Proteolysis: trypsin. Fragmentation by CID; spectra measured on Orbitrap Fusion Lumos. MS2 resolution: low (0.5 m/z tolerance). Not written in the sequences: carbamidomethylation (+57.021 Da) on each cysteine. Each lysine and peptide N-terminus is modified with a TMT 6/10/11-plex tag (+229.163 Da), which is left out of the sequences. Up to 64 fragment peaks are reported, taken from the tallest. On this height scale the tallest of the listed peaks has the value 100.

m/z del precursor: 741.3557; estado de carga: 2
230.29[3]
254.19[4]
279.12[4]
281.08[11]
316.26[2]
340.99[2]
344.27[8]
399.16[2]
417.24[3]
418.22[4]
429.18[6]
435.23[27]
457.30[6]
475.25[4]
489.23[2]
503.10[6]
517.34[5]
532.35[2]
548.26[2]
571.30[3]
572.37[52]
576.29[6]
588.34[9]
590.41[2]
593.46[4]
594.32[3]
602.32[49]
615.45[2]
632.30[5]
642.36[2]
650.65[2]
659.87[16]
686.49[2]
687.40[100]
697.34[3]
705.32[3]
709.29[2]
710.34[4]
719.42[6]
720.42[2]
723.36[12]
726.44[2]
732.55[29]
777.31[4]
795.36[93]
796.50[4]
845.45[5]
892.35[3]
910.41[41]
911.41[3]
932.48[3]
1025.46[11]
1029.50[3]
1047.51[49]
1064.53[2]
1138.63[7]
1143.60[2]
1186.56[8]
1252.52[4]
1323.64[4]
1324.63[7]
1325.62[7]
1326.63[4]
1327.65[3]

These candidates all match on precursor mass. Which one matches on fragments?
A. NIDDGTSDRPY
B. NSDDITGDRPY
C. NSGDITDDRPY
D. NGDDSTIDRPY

Candidate A. Matched ions (b and y): 15 for A, 8 for B, 8 for C and 8 for D.

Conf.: 99%
Labelled peaks:
279.12: y2
316.26: a1
344.27: b1
417.24: y3-H2O
418.22: y3-NH3
435.23: y3
457.30: b2
532.35: y4-H2O
572.37: b3
602.32: b9++
687.40: b4
726.44: b5-H2O
732.55: p-H2O++
777.31: y7-H2O
795.36: y7
796.50: y7 isotope
845.45: b6
892.35: y8-H2O
910.41: y8
911.41: y8 isotope
932.48: b7
1025.46: y9
1029.50: b8-H2O
1047.51: b8
1138.63: y10
1186.56: b9-NH3